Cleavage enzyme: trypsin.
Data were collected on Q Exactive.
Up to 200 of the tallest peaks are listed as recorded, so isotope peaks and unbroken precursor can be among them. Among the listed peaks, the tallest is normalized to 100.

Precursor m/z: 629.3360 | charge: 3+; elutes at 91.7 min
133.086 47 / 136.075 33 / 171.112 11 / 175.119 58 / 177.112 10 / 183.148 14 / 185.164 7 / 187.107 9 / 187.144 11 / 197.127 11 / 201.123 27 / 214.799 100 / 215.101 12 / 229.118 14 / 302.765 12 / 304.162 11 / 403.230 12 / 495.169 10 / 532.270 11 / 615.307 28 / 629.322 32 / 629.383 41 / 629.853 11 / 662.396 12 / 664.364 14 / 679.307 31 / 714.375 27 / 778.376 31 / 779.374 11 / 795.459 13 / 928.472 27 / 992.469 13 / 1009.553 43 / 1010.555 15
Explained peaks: 175.119 -> y1 +R; 304.162 -> y2 +E; 403.230 -> y3 +V; 532.270 -> y4 +E; 679.307 -> y5 +M(ox); 778.376 -> y6 +V; 992.469 -> y8 +DV; 197.127 -> b2 +VP; 795.459 -> b8; 1009.553 -> b10 +VD; 615.307 -> y5-CH4SO; 714.375 -> y6-CH4SO; 928.472 -> y8-CH4SO; 664.364 -> b7-H2O; 779.374 -> y6 13C; 1010.555 -> b10 13C
Top hit: VPTPTVSLVDVVM(ox)EVER 99%
Molecular formula: C82H140N20O28S
Precursor error: -0.3 ppm
Bond coverage: 10 of 16
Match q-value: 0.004
Precursor neutral mass: 1884.986 Da